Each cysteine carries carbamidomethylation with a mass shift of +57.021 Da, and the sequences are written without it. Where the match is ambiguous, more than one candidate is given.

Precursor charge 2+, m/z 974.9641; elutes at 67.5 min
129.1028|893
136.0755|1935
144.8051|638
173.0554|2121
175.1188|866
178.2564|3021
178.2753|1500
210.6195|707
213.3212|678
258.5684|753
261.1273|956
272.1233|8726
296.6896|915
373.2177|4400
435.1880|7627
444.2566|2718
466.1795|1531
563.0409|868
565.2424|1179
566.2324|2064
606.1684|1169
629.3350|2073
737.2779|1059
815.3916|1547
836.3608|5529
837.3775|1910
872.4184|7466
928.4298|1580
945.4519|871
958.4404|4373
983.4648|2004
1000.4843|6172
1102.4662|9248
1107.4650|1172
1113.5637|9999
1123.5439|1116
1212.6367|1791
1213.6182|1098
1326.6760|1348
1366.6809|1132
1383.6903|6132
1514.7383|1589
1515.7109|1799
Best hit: (+43.01)-EVYMGNVIQGGEGQAPTR, 90%
Calculated monoisotopic mass: 1947.9109 Da | Precursor error: +1.4 ppm | Share of listed intensity explained: 66% | Cleavages seen: 14 of 17 | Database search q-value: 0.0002 | Species: Mus musculus | Precursor neutral mass: 1947.914 Da | Stretches of unproven order: G11-E12, G13-Q14, P16-T17
Assigned peaks: y11 = 1113.5637; b2 = 272.1233; b3 = 435.1880; y9 = 872.4184; y10 = 1000.4843; y14 = 1383.6903; b7 = 836.3608; y3 = 373.2177; y4 = 444.2566; b1 = 173.0554; y6 = 629.3350; b4 = 566.2324; y10-NH3 = 983.4648; imm(Y) = 136.0755; y12 = 1212.6367; y15 = 1514.7383; y8 = 815.3916; y13 = 1326.6760; y14-NH3 = 1366.6809; y1 = 175.1188

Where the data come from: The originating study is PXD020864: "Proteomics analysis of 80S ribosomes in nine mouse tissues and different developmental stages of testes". Origin (species): Mus musculus. Conditions of this sample: material: kidney; time: adult; extract: 80S ribosome (monosome) proteins. Enzyme used for proteolysis: trypsin. Precursors were fragmented using HCD; instrument: Orbitrap Fusion Lumos.